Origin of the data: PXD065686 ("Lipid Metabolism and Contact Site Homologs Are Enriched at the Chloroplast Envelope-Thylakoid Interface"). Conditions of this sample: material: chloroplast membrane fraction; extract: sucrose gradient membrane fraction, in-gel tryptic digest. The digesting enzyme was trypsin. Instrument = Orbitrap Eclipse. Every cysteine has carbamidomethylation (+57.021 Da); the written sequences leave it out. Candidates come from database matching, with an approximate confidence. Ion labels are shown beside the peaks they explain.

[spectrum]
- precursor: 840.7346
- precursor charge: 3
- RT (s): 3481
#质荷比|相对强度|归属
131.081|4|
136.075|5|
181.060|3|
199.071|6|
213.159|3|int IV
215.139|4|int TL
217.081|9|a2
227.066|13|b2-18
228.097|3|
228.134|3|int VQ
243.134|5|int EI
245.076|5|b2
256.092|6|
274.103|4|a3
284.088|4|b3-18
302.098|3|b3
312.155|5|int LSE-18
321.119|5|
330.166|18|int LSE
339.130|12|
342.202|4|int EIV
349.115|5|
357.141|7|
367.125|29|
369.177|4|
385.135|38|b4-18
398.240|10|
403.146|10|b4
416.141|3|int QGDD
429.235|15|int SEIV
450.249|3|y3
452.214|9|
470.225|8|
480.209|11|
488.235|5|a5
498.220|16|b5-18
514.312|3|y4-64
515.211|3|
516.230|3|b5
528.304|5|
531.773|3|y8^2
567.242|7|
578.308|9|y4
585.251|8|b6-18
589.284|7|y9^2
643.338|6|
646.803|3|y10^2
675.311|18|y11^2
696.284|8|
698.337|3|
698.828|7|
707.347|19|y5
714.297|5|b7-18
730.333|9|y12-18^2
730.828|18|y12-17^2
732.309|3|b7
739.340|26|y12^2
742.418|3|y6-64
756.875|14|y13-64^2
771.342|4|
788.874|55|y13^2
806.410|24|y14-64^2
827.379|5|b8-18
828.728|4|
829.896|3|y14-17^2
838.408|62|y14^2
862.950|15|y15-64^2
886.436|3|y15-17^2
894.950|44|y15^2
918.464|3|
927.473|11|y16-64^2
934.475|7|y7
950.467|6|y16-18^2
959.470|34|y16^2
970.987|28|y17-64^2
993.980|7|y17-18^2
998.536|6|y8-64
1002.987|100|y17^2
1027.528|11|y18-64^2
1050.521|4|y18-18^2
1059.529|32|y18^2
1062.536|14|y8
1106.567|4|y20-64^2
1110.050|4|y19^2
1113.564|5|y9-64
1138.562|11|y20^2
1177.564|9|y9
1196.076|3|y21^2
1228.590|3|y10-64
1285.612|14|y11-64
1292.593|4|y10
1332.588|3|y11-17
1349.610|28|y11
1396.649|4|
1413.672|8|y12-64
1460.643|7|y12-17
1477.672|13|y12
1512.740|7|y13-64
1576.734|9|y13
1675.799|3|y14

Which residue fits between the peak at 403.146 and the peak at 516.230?
The difference is 113.084, which corresponds to leucine or isoleucine (L/I), residue mass 113.084.

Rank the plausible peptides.
EDGTLSEIVVQGDDQQVEQM(+15.99)RK
Posterior probability: 0.99